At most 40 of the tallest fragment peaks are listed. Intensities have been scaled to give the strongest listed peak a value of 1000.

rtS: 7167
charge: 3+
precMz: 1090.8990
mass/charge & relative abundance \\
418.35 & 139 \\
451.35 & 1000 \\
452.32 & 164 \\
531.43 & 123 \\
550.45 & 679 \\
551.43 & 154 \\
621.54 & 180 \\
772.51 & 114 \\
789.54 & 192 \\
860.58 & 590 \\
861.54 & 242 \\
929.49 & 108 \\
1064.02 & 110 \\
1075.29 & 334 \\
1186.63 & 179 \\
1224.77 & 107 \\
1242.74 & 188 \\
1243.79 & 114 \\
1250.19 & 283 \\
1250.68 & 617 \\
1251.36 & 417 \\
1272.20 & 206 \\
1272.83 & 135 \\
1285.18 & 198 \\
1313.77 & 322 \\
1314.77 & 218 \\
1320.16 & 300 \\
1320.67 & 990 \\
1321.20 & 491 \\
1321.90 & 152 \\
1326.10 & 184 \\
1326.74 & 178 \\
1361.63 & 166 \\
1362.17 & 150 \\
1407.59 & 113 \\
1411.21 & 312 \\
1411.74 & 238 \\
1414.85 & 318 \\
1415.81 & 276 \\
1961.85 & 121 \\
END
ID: [TMTpro]-IIEEAPATIATPAVFEHM[Oxidation]EQC[Trioxidation]AVK[TMTpro]
Est. probability: 40%
Observed mass: 3269.675 Da
Interpreted peaks: y1 at 451.35, y2 at 550.45, y3 at 621.54, y4 at 772.51, b1 at 418.35, b2 at 531.43, b4 at 789.54, b5 at 860.58, b9 at 1242.74, b11 at 1414.85, b20++ at 1250.19, b21++ at 1326.10, b9-H2O at 1224.77, b10 or y8 at 1313.77, b22++ or y22-H2O++ at 1361.63, y1 isotope at 452.32, y2 isotope at 551.43, b5 isotope at 861.54, b9 isotope at 1243.79, b11 isotope at 1415.81

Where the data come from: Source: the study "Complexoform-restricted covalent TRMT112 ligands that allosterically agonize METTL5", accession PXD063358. In terms of species, the sample is from Homo sapiens. Experimental condition: strain: Ramos; material: cells; extract: streptavidin enrichment of probe-labelled proteins (protein-directed ABPP); method: TMT multiplex, MS3, Orbitrap; multiplexed conditions: DMSO or competitors FWG-1A, FWG-1B, FWG-2A, FWG-2B (50 µM, 3 h) followed by alkyne probes FWG-3A, FWG-3B, FWG-4A, FWG-4B (10 µM, 1 h); fraction: 06. The digest was prepared with trypsin. Peptides were fragmented with CID. MS2 resolution: low (0.5 m/z tolerance).